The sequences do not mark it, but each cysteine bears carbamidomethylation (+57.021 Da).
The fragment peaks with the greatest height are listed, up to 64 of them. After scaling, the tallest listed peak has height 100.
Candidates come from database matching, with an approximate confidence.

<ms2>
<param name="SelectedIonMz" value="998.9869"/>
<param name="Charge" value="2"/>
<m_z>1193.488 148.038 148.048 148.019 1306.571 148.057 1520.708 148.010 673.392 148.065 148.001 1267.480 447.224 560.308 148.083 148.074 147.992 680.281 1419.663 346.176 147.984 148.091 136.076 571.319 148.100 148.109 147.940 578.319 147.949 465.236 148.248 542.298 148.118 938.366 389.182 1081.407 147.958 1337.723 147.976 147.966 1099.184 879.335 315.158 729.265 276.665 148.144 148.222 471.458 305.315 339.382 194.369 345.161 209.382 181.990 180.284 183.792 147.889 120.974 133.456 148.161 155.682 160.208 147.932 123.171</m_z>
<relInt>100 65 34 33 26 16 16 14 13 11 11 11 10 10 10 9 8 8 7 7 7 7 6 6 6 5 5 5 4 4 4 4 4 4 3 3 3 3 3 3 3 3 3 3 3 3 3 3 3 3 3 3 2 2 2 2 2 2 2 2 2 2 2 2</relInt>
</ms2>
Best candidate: ISYLTLLPSAEESYDCK(+8.01)
Assignment confidence: 0.90
Mods: a heavy SILAC label on K17 | Elemental formula: C82[13C]6H137N17[15N]2O31S | Explained intensity: 37% | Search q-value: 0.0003 | Source protein: HLA class II histocompatibility antigen, DQ alpha 1 chain (HLA-DQA1, P01909) | Location: 173-189 | Order not fixed by the main ion series: I1-L4, P8-A10, S13-D15, C16-K17
Interpreted peaks:
m/z 315.158: y2 +CK(+8.01)
m/z 680.281: y5 +SYD
m/z 938.366: y7 +EE
m/z 1193.488: y10 +PSA
m/z 1306.571: y11 +L
m/z 1419.663: y12 +L
m/z 1520.708: y13 +T
m/z 578.319: b5
m/z 346.176: b3-H2O
m/z 560.308: b5-H2O
m/z 673.392: b6-H2O
m/z 465.236: int SYLT
m/z 136.076: imm. Y

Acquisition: Organism(s): Homo sapiens. Sample conditions: strain: Jurkat T cells with heavy-labelled Raji B cells; material: PD-1-OST affinity-purified complexes from cell lysate; extract: Strep-Tactin affinity purification. The proteins had been digested by trypsin. The mass spectrometer used for acquisition was Orbitrap Fusion Lumos. Peaks come from MaxQuant's processed lists, in which most multiply charged fragments are given as 1+.